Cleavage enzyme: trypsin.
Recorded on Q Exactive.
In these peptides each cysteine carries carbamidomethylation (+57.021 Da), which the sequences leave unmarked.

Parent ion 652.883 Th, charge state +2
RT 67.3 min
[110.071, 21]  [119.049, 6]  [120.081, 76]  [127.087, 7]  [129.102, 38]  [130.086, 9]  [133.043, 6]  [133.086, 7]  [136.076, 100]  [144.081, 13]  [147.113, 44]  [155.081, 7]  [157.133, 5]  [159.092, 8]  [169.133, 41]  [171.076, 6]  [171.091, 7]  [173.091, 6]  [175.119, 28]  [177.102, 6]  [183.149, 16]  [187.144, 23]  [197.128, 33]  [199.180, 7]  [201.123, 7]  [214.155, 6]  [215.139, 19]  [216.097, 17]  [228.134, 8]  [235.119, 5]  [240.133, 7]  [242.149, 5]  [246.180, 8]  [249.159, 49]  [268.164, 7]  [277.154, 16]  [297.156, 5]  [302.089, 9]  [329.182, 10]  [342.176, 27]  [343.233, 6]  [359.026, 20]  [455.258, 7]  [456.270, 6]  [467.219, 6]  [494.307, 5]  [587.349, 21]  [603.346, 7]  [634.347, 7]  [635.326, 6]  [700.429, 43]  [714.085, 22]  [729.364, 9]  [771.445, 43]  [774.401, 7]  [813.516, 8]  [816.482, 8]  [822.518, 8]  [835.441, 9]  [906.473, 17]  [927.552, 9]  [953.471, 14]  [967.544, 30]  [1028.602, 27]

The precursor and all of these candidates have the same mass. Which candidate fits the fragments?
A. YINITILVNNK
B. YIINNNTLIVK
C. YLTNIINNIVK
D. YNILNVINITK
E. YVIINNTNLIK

The answer is YLTNIINNIVK, option C. Match counts for b and y ions: 5 for A, 4 for B, 8 for C, 1 for D and 2 for E.

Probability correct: 0.99
Fragment annotation:
- y1-H2O, 129.102
- y1-NH3, 130.086
- immonium Y, 136.076
- y1, 147.113
- y2, 246.180
- a2, 249.159
- b2, 277.154
- internal-LTN, 329.182
- internal-INN, 342.176
- internal-NIIN, 455.258
- y5, 587.349
- y6, 700.429
- y7, 813.516
- y8, 927.552
- y9, 1028.602